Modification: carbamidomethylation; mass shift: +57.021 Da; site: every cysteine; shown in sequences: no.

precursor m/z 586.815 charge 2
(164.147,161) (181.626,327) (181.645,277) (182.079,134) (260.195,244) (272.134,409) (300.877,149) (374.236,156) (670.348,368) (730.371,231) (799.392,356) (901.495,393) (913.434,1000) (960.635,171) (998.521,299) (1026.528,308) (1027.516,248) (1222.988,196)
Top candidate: RDPTSIENIK (99%)
PTMs: none
Formula: C49H85N15O18
Calculated monoisotopic mass: 1171.6197 Da
Bond coverage: 4 of 9
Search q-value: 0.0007
Source protein: Protein TED1 (TED1, P40533)
Observed mass: 1171.615 Da
Order not shown by the fragments: R1-D2, P3-I6, I9-K10
Peak identities: {"y_2": 260.195, "b_2": 272.134, "y_3": 374.236, "b_6": 670.348, "b_7": 799.392, "y_8": 901.495, "b_8": 913.434}

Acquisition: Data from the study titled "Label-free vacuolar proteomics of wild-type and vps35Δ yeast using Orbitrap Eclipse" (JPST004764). The sample was sourced from Saccharomyces cerevisiae. The sample: strain: BY4741; material: isolated vacuoles; genotype: vps35 deletion; time: stationary phase. Proteolysis was carried out with trypsin. Spectra were acquired by HCD fragmentation; the instrument was Orbitrap Eclipse.